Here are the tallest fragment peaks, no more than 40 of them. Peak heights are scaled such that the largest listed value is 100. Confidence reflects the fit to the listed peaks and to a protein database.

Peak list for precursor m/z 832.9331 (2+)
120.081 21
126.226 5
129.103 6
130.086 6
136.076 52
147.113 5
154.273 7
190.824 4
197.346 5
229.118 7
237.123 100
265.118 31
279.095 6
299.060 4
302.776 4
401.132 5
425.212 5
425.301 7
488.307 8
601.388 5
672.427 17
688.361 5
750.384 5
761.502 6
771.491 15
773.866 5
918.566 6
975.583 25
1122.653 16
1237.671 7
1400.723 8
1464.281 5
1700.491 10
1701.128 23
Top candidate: TYYDFGFVALDIIK
Chance of being right: 0.99
Competing matches: none
Error: +1.1 ppm | Intensity explained: 77% | Cleavages seen: 10 of 13 | Protein's organism: Drosophila melanogaster | Order not shown by the fragments: T1-Y2, D11-I13
Assigned peaks:
120.081 immonium F
129.103 y1-18
130.086 y1-17
136.076 immonium Y
147.113 y1
229.118 internal-LD
237.123 a2
265.118 b2
279.095 internal-YD
488.307 y4
601.388 y5
672.427 y6
771.491 y7
918.566 y8
975.583 y9
1122.653 y10
1237.671 y11
1400.723 y12

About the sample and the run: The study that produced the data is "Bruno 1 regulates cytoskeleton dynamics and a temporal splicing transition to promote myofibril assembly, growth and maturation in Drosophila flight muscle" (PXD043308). organism=Drosophila melanogaster. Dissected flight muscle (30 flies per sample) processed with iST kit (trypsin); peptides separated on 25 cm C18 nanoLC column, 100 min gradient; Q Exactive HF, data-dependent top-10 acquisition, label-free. Sample conditions: material: flight muscle. Digestion of the proteins employed trypsin. Instrument: Q Exactive HF (fragmentation by HCD).